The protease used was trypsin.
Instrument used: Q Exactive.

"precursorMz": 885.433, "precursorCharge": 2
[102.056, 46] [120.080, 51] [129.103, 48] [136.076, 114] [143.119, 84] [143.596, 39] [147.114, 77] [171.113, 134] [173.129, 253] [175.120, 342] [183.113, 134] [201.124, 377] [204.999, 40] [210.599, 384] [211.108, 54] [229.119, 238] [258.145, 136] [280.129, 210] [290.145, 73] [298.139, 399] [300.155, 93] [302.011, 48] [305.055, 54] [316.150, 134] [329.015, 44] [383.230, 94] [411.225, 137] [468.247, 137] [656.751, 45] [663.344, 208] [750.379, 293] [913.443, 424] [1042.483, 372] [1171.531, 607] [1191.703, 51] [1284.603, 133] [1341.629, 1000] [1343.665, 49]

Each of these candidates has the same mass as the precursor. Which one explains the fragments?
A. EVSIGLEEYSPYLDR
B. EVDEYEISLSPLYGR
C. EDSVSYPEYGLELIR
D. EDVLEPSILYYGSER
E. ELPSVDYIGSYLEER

EVSIGLEEYSPYLDR, choice A. Matched b and y ions: 11 for A, 2 for B, 1 for C, 1 for D and 2 for E.

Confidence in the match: 99%
Fragment ions:
102.056  a1
136.076  imm(Y)
143.119  int(IG-CO)
171.113  int(IG)
175.120  y1
201.124  a2
211.108  b2-H2O
229.119  b2
258.145  int(SIG)
290.145  y2
298.139  b3-H2O
300.155  int(GLE)
316.150  b3
411.225  b4-H2O
468.247  b5-H2O
663.344  y5
750.379  y6
913.443  y7
1042.483  y8
1171.531  y9
1284.603  y10
1341.629  y11